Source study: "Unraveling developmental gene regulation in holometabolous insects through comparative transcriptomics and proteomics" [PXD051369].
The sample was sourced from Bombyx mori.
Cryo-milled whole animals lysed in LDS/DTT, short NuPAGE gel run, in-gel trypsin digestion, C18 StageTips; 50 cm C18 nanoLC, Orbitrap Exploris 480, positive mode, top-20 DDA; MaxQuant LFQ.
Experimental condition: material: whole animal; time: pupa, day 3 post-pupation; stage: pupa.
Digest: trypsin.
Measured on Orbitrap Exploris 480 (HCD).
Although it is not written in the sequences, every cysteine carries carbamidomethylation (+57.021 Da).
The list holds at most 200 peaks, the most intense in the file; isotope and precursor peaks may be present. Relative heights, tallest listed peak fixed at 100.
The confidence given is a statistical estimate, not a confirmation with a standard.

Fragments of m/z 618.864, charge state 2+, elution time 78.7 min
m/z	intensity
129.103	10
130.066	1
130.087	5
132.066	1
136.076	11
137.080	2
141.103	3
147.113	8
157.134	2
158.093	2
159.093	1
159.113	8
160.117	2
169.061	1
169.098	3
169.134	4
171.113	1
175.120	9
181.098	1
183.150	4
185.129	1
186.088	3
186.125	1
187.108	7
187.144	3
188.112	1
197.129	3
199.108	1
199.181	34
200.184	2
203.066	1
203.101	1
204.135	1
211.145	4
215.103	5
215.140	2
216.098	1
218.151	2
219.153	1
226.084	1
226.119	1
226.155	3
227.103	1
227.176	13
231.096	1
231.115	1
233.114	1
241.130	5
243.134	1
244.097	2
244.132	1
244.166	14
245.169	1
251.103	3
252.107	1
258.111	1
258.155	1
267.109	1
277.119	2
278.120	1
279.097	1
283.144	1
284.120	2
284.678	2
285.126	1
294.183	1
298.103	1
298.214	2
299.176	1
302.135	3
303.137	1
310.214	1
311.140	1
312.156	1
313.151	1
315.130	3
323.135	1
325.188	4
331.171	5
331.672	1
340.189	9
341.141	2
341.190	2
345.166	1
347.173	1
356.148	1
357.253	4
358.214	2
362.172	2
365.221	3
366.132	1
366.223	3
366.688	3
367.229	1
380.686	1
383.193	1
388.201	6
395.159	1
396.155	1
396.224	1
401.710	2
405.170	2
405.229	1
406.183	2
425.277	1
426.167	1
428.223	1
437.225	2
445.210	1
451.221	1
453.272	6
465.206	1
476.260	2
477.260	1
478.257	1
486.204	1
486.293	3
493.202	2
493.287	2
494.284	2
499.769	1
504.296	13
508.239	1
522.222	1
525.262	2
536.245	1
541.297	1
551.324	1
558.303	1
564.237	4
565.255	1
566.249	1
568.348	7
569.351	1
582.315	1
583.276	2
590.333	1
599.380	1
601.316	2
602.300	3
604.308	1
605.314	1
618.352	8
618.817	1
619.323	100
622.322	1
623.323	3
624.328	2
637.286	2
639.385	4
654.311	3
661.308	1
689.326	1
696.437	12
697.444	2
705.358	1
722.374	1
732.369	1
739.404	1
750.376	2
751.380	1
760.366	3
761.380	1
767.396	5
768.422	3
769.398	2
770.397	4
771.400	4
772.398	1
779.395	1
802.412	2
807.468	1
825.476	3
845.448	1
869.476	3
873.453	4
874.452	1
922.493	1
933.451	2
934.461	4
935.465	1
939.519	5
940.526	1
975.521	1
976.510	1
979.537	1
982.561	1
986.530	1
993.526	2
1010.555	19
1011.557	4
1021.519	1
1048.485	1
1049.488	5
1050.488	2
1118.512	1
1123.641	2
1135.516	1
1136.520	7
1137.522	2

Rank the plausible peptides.
IIANEPIELPK
Probability: 0.99
Could also be: nothing close

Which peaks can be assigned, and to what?
* 129.103 = y1-18
* 130.087 = y1-17
* 147.113 = y1
* 199.181 = a2
* 200.184 = a2+i
* 226.155 = y2-18
* 227.176 = b2
* 244.166 = y2
* 245.169 = y2+i
* 298.214 = b3
* 299.176 = int. IAN
* 315.130 = int. ANE
* 340.189 = int. EPI
* 341.190 = int. EPI+i
* 357.253 = y3
* 453.272 = int. PIEL
* 486.293 = y4
* 541.297 = b5
* 599.380 = y5
* 696.437 = y6
* 697.444 = y6+i
* 807.468 = y7-18
* 825.476 = y7
* 922.493 = y8-17
* 939.519 = y8
* 940.526 = y8+i
* 993.526 = y9-17
* 1010.555 = y9
* 1011.557 = y9+i
* 1123.641 = y10